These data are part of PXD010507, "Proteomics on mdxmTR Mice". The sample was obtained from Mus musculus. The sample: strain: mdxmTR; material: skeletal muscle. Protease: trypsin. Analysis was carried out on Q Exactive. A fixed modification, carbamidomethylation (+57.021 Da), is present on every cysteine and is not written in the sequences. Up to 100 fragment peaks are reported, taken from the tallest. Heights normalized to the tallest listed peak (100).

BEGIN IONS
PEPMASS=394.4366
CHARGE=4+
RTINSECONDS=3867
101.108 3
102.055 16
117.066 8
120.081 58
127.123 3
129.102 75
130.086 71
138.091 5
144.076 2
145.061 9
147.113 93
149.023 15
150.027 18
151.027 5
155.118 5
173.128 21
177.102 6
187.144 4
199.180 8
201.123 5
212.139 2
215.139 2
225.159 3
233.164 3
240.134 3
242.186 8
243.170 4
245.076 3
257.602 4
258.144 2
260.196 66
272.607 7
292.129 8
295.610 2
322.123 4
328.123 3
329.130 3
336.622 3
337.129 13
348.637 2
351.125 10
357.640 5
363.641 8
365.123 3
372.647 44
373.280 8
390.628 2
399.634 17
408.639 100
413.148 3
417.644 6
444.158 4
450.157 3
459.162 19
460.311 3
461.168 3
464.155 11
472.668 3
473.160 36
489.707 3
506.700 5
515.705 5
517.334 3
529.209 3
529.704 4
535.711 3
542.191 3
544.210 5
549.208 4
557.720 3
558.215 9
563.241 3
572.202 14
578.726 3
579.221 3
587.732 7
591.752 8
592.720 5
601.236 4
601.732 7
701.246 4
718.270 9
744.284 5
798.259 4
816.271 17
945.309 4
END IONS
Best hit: SGFIEEDELGSILK + a calcium ion in place of two protons (+37.947 Da) (site open) (confidence 0.90)
Source protein: Parvalbumin alpha (Pvalb, P32848); Position in protein: 56-69
Peak assignments: 147.113 = y1, 260.196 = y2, 373.280 = y3, 187.144 = y3++, 460.311 = y4, 517.334 = y5, 145.061 = b2, 292.129 = b3, 572.202 = b5, 701.246 = b6, 816.271 = b7, 945.309 = b8, 129.102 = y1-H2O, 130.086 = y1-NH3, 242.186 = y2-H2O, 243.170 = y2-NH3, 798.259 = b7-H2O, 117.066 = a2, 544.210 = a5, 240.134 = LGS-H2O internal, 258.144 = LGS internal, 101.108 = imm(K), 102.055 = imm(E), 120.081 = imm(F)